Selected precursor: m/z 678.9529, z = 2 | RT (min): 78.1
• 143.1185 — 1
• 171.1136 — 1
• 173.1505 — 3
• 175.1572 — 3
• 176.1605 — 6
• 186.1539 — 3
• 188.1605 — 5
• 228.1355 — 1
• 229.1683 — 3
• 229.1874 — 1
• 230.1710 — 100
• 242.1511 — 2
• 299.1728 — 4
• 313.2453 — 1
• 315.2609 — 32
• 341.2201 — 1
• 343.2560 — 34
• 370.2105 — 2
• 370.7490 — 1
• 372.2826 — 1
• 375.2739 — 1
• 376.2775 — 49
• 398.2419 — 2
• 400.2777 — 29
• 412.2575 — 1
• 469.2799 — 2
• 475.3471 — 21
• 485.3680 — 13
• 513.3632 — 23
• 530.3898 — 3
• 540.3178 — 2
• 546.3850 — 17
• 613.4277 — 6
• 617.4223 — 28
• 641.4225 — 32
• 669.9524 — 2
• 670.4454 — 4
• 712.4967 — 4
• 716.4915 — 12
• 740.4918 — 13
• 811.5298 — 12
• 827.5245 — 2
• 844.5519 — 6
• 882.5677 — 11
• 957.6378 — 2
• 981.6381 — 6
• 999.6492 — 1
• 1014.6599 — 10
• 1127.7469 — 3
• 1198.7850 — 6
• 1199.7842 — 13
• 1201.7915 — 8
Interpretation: [TMT6plex]-IGLQVAAVK[TMT6plex]
Confidence in the match: very strong, 99%
Elemental formula: C57[13C]8H115N13[15N]2O15
Error: +0.5 ppm
Explained intensity: 88%
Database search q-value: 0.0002
Protein match: Heat shock protein 60A (Hsp60A, O02649)
Neutral mass: 1355.891 Da
Residues whose order the peaks leave open: none
Annotation: y1 +K[TMT6plex] = 376.2775 | y2 +V = 475.3471 | y3 +A = 546.3850 | y4 +A = 617.4223 | y5 +V = 716.4915 | y6 +Q = 844.5519 | y7 +L = 957.6378 | y8 +G = 1014.6599 | b1 +[TMT6plex]-I = 343.2560 | b2 +G = 400.2777 | b3 +L = 513.3632 | b4 +Q = 641.4225 | b5 +V = 740.4918 | b6 +A = 811.5298 | b7 +A = 882.5677 | b8 +V = 981.6381 | y6-NH3 = 827.5245 | a1 = 315.2609 | a2 = 372.2826 | a3 = 485.3680 | a4 = 613.4277 | a5 = 712.4967 | parent-H2O++ = 669.9524 | parent-NH3++ = 670.4454 | int GL-CO = 143.1185 | int GL = 171.1136 | int QV = 228.1355 | int LQ = 242.1511 | int GLQ = 299.1728 | int LQV = 341.2201 | int QVAA = 370.2105 | int GLQV = 398.2419 | int LQVA = 412.2575 | intact tag = 230.1710

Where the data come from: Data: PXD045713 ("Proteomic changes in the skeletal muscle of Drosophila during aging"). The sample originates from Drosophila melanogaster. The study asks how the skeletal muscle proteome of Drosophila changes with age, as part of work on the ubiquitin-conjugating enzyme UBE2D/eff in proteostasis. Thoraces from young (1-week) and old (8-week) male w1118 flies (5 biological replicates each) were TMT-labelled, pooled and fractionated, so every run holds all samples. Sample details: run type: fraction series; strain: w1118; material: thorax (skeletal muscle), male; mixed conditions: age 1 week and 8 weeks; fraction: 12. The peptides result from digestion with trypsin. Acquisition details: instrument Orbitrap Fusion, fragmentation HCD.